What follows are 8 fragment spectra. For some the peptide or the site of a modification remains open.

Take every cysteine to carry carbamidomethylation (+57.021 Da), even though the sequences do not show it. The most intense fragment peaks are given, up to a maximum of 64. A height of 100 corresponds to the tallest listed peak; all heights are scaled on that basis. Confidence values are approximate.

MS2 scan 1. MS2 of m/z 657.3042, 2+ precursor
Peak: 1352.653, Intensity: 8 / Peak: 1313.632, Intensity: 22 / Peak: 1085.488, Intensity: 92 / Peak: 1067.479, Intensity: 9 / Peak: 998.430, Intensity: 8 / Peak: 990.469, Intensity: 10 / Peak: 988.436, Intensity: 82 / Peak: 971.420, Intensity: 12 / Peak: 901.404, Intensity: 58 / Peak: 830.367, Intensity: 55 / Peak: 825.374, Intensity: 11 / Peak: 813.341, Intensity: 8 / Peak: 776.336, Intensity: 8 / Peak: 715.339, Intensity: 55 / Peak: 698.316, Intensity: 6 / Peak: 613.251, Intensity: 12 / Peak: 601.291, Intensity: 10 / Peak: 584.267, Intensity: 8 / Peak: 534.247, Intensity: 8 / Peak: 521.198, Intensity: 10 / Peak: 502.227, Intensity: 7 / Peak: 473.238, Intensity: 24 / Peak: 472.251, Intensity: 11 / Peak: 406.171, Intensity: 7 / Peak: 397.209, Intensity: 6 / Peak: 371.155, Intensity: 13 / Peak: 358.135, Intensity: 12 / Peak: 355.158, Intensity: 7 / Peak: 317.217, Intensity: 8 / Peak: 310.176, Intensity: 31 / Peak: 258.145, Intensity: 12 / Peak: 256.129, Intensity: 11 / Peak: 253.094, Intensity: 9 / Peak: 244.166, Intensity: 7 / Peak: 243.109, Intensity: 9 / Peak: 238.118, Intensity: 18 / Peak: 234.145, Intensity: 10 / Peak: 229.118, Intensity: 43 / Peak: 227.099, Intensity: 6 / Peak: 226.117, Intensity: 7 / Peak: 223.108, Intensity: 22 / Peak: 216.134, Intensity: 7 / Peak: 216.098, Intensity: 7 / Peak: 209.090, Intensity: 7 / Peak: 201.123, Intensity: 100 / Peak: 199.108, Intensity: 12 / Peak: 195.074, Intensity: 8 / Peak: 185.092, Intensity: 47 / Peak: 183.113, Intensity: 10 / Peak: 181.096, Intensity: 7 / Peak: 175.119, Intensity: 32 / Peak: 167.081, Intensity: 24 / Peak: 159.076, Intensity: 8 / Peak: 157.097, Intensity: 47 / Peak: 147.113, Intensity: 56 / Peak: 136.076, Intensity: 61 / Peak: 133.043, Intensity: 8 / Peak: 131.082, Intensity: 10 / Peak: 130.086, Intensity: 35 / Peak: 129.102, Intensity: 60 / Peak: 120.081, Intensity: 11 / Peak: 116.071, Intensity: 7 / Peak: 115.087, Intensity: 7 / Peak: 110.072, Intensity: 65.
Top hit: VEPSAN[Deamidated]NQYYK (95%)
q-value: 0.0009
Order not fixed by the main ion series: V1-E2, N7-Q8
Ion assignments:
129.102 → y1-H2O
130.086 → y1-NH3
131.082 → internal SA-CO
136.076 → imm(Y)
147.113 → y1
157.097 → internal PS-CO
159.076 → internal SA
167.081 → internal PS-H2O
185.092 → internal PS
201.123 → a2
229.118 → b2
238.118 → internal PSA-H2O
243.109 → internal NQ
256.129 → internal PSA
310.176 → y2
358.135 → internal N[Deamidated]NQ
371.155 → internal PSAN[Deamidated]
406.171 → internal NQY
473.238 → y3
521.198 → internal N[Deamidated]NQY
534.247 → y9-H2O++
584.267 → y4-NH3
698.316 → y5-NH3
715.339 → y5
813.341 → y6-NH3
830.367 → y6
901.404 → y7
988.436 → y8
1067.479 → y9-H2O
1085.488 → y9

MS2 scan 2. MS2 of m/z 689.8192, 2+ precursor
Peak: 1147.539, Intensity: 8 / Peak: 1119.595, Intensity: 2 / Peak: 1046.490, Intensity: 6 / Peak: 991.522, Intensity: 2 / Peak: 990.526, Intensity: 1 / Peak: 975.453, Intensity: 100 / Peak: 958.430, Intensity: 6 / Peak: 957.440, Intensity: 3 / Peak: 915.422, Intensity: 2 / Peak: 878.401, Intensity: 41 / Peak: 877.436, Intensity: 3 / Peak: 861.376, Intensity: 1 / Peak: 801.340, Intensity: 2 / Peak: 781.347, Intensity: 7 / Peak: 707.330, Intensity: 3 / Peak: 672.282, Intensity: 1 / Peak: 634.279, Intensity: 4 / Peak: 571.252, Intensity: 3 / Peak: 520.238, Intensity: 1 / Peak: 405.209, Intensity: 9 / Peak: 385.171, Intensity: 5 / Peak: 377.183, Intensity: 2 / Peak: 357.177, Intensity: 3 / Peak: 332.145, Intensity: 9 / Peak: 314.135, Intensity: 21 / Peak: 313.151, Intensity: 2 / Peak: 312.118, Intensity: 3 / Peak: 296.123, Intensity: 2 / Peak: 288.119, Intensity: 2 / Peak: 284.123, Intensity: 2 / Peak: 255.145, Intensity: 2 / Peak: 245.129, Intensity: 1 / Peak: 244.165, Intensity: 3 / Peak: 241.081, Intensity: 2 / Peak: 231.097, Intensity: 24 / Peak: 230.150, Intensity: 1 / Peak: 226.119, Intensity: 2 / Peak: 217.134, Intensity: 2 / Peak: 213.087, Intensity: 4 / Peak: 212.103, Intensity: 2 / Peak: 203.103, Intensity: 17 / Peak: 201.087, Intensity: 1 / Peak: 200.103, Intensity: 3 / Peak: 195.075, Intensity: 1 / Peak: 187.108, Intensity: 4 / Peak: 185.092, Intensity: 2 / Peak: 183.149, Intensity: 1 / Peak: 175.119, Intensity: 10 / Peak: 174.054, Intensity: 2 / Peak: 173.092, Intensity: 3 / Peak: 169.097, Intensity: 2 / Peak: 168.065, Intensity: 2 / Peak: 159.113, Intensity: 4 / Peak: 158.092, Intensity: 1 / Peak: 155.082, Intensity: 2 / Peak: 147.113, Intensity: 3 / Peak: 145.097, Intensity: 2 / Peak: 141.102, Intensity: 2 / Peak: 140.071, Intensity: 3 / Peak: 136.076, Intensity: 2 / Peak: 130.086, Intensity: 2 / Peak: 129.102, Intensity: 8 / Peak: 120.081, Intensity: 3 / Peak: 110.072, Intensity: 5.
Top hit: TETAPPFNDTER as its M+1 isotope (99%)
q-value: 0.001
From protein: Protein AF-9 (LOC118274046, A0A2H1WAF8)
Order not fixed by the main ion series: T1-E2, T10-E11
Ion assignments:
120.081 → imm(F)
141.102 → internal AP-CO
145.097 → internal TA-CO
155.082 → internal TA-H2O
158.092 → y1-NH3
169.097 → internal AP
173.092 → internal TA
175.119 → y1
203.103 → a2
213.087 → b2-H2O
217.134 → internal PF-CO
231.097 → b2
245.129 → internal PF
314.135 → b3-H2O
332.145 → b3
385.171 → b4-H2O
405.209 → y3
520.238 → y4
571.252 → internal PPFND
634.279 → y5
781.347 → y6
861.376 → y7-NH3
878.401 → y7
957.440 → y8-H2O
958.430 → y8-NH3
975.453 → y8
1046.490 → y9
1147.539 → y10

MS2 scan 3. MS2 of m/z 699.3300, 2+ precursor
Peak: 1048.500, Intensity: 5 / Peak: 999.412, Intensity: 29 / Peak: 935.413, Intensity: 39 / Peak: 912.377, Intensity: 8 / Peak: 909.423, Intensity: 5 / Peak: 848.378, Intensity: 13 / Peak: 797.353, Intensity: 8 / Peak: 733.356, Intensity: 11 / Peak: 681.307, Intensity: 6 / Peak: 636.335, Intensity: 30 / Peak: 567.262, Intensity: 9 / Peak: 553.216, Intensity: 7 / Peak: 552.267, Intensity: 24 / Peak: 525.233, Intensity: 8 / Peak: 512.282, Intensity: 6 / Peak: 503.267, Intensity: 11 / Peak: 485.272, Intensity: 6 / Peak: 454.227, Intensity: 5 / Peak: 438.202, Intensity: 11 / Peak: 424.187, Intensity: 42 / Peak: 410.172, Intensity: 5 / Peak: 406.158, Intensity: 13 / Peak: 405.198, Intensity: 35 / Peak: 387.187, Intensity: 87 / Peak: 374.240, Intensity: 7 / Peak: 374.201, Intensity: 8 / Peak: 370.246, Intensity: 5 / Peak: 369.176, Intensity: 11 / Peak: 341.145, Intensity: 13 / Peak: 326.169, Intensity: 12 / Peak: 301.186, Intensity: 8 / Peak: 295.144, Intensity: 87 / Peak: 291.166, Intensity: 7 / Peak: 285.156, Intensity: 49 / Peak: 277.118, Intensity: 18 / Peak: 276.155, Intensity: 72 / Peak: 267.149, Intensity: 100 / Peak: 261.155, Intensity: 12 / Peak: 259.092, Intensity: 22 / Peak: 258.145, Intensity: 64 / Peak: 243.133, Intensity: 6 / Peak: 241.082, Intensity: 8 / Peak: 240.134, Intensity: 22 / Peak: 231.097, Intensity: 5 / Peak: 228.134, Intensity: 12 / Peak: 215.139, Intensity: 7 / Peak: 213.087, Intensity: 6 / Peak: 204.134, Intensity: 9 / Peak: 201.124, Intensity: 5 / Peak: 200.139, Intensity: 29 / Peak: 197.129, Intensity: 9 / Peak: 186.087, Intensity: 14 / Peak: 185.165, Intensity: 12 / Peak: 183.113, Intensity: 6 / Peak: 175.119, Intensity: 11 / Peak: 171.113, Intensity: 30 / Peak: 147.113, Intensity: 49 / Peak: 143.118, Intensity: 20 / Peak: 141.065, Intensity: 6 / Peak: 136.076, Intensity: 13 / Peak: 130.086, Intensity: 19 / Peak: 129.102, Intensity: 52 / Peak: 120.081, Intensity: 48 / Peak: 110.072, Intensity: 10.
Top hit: VANLSDTECM[Oxidation]LK as its M+1 isotope (99%)
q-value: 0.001
Order not fixed by the main ion series: V1-A2, T7-E8, C9-L11
Ion assignments:
129.102 → y1-H2O
130.086 → y1-NH3
143.118 → a2
147.113 → y1
171.113 → b2
285.156 → b3
485.272 → b5
503.267 → y4-CH4SO
567.262 → y4
733.356 → y6-CH4SO
797.353 → y6
848.378 → y7-CH4SO
912.377 → y7
935.413 → y8-CH4SO
999.412 → y8
1048.500 → y9-CH4SO

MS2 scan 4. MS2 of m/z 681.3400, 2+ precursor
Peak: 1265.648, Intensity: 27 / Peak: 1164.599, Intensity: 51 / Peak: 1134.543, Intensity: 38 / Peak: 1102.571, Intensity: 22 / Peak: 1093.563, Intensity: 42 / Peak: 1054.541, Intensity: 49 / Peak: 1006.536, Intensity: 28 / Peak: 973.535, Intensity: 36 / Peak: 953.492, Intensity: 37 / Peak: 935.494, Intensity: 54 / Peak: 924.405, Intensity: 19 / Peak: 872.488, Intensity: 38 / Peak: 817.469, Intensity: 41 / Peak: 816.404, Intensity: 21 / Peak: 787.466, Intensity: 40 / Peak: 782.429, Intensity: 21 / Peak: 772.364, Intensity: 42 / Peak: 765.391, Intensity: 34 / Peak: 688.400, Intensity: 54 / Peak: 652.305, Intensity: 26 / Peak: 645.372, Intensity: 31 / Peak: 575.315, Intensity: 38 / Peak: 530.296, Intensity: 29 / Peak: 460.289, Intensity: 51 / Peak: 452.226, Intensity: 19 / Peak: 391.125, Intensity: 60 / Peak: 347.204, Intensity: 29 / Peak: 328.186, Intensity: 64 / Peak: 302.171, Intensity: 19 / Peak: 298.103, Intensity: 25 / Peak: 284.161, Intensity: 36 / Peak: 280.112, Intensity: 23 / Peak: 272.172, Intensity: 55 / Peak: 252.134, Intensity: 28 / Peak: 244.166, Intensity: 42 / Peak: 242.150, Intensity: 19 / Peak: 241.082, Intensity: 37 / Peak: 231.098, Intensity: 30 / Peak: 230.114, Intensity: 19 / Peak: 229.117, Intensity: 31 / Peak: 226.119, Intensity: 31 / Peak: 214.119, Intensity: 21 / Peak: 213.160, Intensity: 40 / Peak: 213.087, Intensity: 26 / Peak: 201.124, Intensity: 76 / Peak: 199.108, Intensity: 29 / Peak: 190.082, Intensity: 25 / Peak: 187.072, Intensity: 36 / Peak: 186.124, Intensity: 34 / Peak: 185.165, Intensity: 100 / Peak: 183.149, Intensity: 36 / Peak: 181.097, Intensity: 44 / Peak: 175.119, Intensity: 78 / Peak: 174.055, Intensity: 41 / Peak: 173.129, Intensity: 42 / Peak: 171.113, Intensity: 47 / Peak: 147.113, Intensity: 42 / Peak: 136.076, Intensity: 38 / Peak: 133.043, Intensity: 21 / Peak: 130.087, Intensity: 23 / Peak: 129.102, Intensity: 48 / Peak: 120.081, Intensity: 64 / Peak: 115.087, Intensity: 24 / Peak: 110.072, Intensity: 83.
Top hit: EEEGEVIDLTAR as its M+1 isotope (90%)
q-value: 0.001
Order not fixed by the main ion series: G4-E5, T10-A11
Ion assignments:
175.119 → y1
231.098 → a2
241.082 → b2-H2O
347.204 → y3
460.289 → y4
575.315 → y5
688.400 → y6
787.466 → y7
973.535 → y9
1102.571 → y10

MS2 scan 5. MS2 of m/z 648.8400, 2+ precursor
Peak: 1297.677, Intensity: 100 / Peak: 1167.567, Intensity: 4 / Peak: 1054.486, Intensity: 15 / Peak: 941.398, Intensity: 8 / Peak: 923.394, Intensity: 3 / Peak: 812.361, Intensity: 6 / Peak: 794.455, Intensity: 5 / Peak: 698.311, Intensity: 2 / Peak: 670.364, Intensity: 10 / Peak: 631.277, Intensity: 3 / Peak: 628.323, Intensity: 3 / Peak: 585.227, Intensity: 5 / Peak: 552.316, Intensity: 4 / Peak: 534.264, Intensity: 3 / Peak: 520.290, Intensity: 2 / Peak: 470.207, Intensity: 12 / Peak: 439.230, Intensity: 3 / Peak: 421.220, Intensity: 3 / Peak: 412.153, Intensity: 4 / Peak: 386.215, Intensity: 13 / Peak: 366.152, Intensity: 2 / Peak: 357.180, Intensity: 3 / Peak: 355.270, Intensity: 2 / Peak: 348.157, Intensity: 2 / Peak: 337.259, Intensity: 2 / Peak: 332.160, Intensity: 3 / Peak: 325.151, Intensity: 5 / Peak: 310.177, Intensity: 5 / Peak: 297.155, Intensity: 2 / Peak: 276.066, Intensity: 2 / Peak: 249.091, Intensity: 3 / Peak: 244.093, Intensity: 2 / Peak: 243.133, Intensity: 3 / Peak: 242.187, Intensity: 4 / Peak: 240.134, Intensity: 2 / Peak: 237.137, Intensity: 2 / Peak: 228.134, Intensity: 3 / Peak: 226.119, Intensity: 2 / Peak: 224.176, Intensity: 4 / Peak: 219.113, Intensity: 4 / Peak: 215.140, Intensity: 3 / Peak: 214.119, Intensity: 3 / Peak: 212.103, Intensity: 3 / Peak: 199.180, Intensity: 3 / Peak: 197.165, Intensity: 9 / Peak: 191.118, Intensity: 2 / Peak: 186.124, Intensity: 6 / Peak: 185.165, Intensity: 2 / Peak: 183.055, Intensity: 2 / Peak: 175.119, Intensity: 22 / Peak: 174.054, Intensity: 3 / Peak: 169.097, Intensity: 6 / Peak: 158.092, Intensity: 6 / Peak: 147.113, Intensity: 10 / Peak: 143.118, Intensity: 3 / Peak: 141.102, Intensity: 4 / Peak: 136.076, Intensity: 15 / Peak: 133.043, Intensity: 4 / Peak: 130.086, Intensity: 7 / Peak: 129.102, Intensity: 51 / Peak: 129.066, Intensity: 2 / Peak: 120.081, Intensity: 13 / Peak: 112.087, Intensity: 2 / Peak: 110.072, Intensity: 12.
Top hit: KLIENLDCYK as its M+1 isotope (99%)
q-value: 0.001
Order not fixed by the main ion series: none
Ion assignments:
129.102 → y1-H2O
130.086 → y1-NH3
133.043 → imm(C(cam))
136.076 → imm(Y)
147.113 → y1
224.176 → b2-H2O
242.187 → b2
310.177 → y2
337.259 → b3-H2O
355.270 → b3
357.180 → internal IEN
470.207 → y3
585.227 → y4
698.311 → y5
812.361 → y6
923.394 → y7-H2O
941.398 → y7
1054.486 → y8
1167.567 → y9

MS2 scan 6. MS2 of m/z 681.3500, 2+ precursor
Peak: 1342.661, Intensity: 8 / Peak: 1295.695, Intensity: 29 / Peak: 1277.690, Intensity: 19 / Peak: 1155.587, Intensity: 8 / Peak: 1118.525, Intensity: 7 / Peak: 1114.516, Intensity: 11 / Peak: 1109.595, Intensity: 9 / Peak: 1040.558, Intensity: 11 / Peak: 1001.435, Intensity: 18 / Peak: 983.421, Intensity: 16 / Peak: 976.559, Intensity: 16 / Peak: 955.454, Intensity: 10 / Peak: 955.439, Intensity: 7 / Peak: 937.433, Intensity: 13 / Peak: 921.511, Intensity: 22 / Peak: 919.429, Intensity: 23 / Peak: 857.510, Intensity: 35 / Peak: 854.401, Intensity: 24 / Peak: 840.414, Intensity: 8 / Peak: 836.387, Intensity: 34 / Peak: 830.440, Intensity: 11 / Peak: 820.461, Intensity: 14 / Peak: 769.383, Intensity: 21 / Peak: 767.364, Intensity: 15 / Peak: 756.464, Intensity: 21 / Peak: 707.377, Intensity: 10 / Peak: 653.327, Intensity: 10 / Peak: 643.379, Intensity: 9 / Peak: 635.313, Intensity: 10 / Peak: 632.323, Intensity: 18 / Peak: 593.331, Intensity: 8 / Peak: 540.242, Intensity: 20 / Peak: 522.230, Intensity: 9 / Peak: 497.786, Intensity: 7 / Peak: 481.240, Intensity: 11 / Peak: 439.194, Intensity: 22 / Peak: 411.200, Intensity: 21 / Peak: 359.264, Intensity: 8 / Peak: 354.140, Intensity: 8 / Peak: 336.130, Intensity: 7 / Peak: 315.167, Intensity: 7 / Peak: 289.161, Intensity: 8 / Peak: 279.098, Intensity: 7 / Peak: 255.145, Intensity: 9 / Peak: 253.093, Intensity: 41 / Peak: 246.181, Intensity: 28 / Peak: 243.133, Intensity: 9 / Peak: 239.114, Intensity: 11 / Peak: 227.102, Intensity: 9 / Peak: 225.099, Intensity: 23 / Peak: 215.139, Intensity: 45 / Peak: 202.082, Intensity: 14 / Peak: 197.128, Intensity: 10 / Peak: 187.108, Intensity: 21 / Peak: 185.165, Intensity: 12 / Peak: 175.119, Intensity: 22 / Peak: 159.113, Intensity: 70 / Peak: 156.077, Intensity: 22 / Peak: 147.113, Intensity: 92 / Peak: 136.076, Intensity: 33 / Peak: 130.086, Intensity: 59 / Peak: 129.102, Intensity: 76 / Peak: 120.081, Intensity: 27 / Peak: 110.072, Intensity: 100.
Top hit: SVDHTLNSM[Oxidation]LVK as its M+2 isotope (90%)
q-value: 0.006
Order not fixed by the main ion series: S1-V2, D3-H4
Ion assignments:
110.072 → imm(H)
129.102 → y1-H2O
130.086 → y1-NH3
147.113 → y1
159.113 → a2
187.108 → b2
197.128 → internal TL-H2O
202.082 → internal NS
215.139 → internal TL
225.099 → internal DH-CO
239.114 → internal HT
246.181 → y2
253.093 → internal DH
315.167 → internal LNS
336.130 → internal DHT-H2O
354.140 → internal DHT
359.264 → y3
411.200 → a4
439.194 → b4
522.230 → b5-H2O
540.242 → b5
593.331 → y5
635.313 → b6-H2O
643.379 → y6-CH4SO
653.327 → b6
707.377 → y6
756.464 → y7-CH4SO
767.364 → b7
820.461 → y7
836.387 → b8-H2O
854.401 → b8
857.510 → y8-CH4SO
921.511 → y8
937.433 → b9-CH4SO
983.421 → b9-H2O
1001.435 → b9
1040.558 → y9-H2O
1109.595 → y10-CH4SO
1114.516 → b10
1155.587 → y10-H2O

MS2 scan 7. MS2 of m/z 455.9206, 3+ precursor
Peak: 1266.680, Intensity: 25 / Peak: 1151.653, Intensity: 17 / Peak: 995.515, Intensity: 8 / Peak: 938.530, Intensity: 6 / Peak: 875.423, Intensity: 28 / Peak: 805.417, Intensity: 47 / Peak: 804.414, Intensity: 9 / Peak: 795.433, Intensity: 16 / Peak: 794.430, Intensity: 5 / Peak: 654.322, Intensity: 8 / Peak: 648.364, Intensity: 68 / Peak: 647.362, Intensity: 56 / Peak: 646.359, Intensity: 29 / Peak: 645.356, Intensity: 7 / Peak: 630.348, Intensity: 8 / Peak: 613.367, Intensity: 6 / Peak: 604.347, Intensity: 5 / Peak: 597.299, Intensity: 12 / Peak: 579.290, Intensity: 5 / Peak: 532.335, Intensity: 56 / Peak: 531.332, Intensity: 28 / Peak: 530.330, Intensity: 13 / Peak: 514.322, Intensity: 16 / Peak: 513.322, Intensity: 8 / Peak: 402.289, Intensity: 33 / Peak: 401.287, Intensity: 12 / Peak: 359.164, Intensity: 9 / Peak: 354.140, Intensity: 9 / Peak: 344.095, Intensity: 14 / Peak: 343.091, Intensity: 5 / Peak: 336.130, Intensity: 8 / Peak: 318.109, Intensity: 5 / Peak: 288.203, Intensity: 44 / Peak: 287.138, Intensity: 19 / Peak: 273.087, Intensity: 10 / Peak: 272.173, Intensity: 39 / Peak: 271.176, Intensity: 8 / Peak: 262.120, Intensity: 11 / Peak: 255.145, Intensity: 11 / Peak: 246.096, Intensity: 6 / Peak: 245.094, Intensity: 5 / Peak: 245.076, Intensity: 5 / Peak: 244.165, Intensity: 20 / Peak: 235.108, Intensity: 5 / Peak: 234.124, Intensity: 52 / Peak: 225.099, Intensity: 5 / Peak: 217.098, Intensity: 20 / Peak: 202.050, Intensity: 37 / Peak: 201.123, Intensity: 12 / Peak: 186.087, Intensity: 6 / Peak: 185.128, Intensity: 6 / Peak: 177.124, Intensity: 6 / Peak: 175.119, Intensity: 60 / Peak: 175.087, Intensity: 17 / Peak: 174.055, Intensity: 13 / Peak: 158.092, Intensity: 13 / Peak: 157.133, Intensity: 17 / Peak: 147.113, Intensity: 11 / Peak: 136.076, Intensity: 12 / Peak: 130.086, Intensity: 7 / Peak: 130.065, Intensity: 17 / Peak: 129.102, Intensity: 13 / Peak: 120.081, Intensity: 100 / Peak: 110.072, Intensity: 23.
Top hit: VN[Deamidated]GRPLDLVEPR (60%); alternatively none of these (40%)
Ion assignments:
158.092 → y1-NH3
175.119 → y1
255.145 → y2-NH3
272.173 → y2
613.367 → y5
938.530 → y8
1151.653 → y10
1266.680 → y11

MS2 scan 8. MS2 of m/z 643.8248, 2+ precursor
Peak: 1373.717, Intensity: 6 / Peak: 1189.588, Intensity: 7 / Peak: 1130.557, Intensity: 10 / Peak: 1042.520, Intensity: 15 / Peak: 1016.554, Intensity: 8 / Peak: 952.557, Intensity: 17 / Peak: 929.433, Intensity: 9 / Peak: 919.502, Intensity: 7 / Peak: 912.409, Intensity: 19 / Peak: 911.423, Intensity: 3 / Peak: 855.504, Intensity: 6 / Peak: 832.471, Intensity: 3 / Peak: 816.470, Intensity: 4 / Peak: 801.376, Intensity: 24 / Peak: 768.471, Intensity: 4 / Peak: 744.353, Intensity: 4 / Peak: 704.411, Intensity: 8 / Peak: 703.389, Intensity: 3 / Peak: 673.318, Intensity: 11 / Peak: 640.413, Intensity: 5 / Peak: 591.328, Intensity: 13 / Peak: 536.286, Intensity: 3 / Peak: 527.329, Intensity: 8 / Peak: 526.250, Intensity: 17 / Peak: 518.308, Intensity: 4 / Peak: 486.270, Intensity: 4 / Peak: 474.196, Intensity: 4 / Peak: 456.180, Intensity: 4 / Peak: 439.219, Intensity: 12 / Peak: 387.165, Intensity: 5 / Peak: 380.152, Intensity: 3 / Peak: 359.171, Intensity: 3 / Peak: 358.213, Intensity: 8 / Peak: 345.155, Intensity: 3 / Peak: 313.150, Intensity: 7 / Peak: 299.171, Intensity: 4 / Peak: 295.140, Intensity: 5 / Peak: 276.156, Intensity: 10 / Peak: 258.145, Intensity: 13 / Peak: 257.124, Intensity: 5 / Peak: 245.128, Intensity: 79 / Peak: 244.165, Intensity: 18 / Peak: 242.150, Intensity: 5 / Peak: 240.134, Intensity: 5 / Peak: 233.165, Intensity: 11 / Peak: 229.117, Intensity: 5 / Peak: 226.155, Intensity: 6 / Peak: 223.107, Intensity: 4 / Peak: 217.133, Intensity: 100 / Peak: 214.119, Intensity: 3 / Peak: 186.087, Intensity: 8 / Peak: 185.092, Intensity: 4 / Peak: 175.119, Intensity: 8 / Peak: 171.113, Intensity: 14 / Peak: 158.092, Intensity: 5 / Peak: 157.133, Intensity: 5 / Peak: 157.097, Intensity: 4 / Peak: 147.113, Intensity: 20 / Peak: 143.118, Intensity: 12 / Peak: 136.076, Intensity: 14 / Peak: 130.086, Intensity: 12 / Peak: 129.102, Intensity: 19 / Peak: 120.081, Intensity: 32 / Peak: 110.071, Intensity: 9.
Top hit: PFIQGAFSYEK (99%)
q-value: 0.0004
Order not fixed by the main ion series: none
Ion assignments:
120.081 → imm(F)
129.102 → y1-H2O
130.086 → y1-NH3
136.076 → imm(Y)
147.113 → y1
158.092 → internal QG-CO
186.087 → internal QG
217.133 → a2
242.150 → internal IQ
245.128 → b2
257.124 → internal QGA
258.145 → y2-H2O
276.156 → y2
299.171 → internal IQG
358.213 → b3
439.219 → y3
486.270 → b4
526.250 → y4
673.318 → y5
744.353 → y6
801.376 → y7
911.423 → y8-H2O
912.409 → y8-NH3
929.433 → y8
1042.520 → y9
1189.588 → y10

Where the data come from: Species in the dataset: Spodoptera frugiperda and Trichoplusia ni. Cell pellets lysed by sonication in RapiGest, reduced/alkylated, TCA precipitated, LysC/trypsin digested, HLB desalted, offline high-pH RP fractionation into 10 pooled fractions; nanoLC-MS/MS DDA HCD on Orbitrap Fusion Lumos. Proteins were subjected to digestion with trypsin. Fragments with a clear isotope pattern were recalculated as singly charged ions.